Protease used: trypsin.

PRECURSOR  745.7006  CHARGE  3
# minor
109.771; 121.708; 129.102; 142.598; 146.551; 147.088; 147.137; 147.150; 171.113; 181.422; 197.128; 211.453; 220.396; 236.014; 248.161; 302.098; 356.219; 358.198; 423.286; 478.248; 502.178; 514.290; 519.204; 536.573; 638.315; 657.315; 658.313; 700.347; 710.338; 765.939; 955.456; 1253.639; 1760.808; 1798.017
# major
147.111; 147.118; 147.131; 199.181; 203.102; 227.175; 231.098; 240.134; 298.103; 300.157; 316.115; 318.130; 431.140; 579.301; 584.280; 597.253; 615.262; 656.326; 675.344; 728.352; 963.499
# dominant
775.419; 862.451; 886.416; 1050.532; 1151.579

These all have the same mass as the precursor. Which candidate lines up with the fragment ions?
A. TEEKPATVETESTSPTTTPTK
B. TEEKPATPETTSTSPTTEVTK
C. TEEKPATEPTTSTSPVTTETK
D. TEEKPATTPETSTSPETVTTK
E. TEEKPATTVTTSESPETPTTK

TEEKPATEPTTSTSPVTTETK, labeled C. In terms of matched b and y ions, the counts are 4 for A, 9 for B, 13 for C, 11 for D and 4 for E.

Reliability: 99%
Ion assignments:
mz,ion
129.102,y1-H2O
147.111,y1
197.128,int(PV)
203.102,a2
231.098,b2
248.161,y2
300.157,int(PTT)
478.248,y4
579.301,y5
584.280,b11-H2O++
638.315,b6-H2O
656.326,b6
675.344,y13++
775.419,y7
862.451,y8
886.416,b8
963.499,y9
1050.532,y10
1151.579,y11